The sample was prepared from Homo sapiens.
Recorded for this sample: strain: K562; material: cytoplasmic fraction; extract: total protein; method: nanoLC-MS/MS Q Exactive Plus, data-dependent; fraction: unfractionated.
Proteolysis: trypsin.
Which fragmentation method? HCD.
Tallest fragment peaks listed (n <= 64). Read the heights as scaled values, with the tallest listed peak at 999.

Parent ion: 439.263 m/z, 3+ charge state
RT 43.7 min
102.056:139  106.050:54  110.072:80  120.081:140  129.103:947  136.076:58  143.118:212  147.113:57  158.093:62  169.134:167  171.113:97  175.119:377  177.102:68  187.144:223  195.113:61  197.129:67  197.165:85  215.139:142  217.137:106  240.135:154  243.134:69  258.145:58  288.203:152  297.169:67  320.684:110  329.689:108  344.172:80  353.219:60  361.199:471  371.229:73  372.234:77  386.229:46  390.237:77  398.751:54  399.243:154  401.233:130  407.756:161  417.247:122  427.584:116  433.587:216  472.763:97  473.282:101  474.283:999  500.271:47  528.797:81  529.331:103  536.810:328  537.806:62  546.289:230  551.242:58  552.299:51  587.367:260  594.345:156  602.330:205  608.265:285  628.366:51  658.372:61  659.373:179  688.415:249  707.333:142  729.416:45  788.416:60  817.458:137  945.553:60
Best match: KLEKETIIWR
Probability correct: 99%
Modifications: none; Molecular formula: C61H102N16O16; Matched intensity: 38%; Source protein: Gamma-taxilin (TXLNG, Q9NUQ3); Neutral mass: 1314.767 Da; Order not fixed by the main ion series: none
Fragment ions: 175.119 -> y1 | 361.199 -> y2 | 474.283 -> y3 | 587.367 -> y4 | 688.415 -> y5 | 817.458 -> y6 | 945.553 -> y7 | 473.282 -> y7(2+) | 537.806 -> y8(2+) | 594.345 -> y9(2+) | 371.229 -> b3 | 628.366 -> b5 | 729.416 -> b6 | 158.093 -> y1-NH3 | 344.172 -> y2-NH3 | 528.797 -> y8-H2O(2+) | 353.219 -> b3-H2O | 433.587 -> prec-NH3(3+) | 500.271 -> internal LEKE | 102.056 -> imm(E)